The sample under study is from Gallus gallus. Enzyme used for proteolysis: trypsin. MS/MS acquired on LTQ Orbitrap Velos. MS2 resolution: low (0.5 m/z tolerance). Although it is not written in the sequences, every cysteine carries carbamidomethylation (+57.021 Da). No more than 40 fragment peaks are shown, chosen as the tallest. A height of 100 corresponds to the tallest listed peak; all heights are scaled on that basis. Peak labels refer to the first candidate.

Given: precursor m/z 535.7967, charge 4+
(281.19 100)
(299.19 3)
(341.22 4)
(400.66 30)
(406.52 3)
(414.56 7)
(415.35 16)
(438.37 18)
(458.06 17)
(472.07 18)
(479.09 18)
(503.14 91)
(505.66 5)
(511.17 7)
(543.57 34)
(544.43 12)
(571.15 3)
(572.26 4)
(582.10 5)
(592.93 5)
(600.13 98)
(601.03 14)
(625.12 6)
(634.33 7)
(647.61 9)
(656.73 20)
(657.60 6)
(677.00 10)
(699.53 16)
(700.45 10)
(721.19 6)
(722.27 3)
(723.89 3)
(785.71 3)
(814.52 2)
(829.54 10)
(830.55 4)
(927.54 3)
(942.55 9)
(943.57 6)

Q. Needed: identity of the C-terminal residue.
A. The residue is arginine (R).

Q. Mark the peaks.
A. 400.66 is y9+++, 415.35 is b7++, 438.37 is y10+++, 472.07 is b8++, 479.09 is y7++, 543.57 is y8++, 592.93 is b10++, 600.13 is y9++, 647.61 is y10-H2O++, 656.73 is y10++, 699.53 is y5, 721.19 is y11++, 785.71 is y12++, 829.54 is b7, 830.55 is b7 13C, 942.55 is b8, 943.57 is b8 13C

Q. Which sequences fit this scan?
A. IKSLEEELLEEKPWQLR
P(correct): 99%
Alternatives: none found

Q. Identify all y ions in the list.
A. y5, y7, y8, y9, y10, y11 and y12.

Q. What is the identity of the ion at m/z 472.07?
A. The ion b8++ accounts for m/z 472.07: the first 8 residues (IKSLEEEL), charge 2+.

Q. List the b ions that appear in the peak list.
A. b7, b8 and b10.

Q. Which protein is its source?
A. U3 small nucleolar ribonucleoprotein protein MPP10 (MPHOSPH10, A0A8V0ZUM7), residues 335 to 351.